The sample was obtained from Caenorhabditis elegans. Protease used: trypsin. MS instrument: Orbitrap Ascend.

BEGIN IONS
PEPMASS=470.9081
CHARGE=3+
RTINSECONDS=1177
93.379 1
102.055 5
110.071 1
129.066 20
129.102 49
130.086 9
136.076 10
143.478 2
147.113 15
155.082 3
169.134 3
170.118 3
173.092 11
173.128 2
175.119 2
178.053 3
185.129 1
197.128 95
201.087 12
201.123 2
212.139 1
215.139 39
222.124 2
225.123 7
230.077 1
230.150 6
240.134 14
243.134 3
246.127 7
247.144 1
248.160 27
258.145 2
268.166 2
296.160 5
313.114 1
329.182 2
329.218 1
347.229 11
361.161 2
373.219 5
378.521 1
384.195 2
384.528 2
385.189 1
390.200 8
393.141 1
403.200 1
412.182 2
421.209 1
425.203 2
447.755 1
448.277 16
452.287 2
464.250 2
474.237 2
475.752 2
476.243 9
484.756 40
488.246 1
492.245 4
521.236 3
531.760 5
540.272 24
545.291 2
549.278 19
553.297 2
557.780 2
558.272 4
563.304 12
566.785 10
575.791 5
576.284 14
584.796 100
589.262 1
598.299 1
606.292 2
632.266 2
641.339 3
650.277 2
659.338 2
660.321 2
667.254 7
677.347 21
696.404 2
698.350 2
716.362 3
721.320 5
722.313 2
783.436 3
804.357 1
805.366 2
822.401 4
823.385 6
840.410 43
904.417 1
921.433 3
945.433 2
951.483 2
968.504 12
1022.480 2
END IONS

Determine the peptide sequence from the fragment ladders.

Precursor record: m/z 470.9081 | charge 3+ | neutral mass 1409.702 Da.

y series (read from the C-terminus; start 19.018, water plus a proton):
y1 147.113: +128.095 = K
y2 248.160: +101.047 = T
y3 347.229: +99.069 = V
y4 448.277: +101.048 = T
y5 563.304: +115.027 = D
y6 677.347: +114.043 = N
y7 840.410: +163.063 = Y
y8 968.504: +128.094 = K
What is left from the last y ion to MH+: 442.21 = a gap, left open

These singly charged ions give only part of the sequence: <442.21>KYNDTVTK.

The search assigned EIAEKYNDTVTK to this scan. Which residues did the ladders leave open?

442.21 = EIAE (calculated 442.206)
Calculated mass 1409.704 Da; observed 1409.702 Da.

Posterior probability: 99%
Fragment ions:
a1	102.055
y1-H2O	129.102
y1-NH3	130.086
Y immonium	136.076
y1	147.113
internal AE-CO	173.092
internal TV-CO	173.128
internal IA	185.129
internal AE	201.087
internal TV	201.123
a2	215.139
b2-H2O	225.123
internal ND	230.077
y2-H2O	230.150
internal EK-H2O	240.134
b2	243.134
y2	248.160
internal EK	258.145
b3-H2O	296.160
internal AEK	329.182
y3-H2O	329.218
y3	347.229
y10³⁺	390.200
internal YND	393.141
internal EKY-H2O	403.200
internal EKY	421.209
b4-H2O	425.203
y4	448.277
y8-H2O²⁺	475.752
y8-NH3²⁺	476.243
y8²⁺	484.756
internal AEKY	492.245
internal KYND	521.236
y9-H2O²⁺	540.272
y5-H2O	545.291
y9²⁺	549.278
b5-H2O	553.297
y5	563.304
y10-H2O²⁺	575.791
y10-NH3²⁺	576.284
y10²⁺	584.796
y11²⁺	641.339
y6-H2O	659.338
y6-NH3	660.321
y6	677.347
b6-H2O	716.362
y7-H2O	822.401
y7-NH3	823.385
y7	840.410
b8-H2O	945.433
y8-NH3	951.483
y8	968.504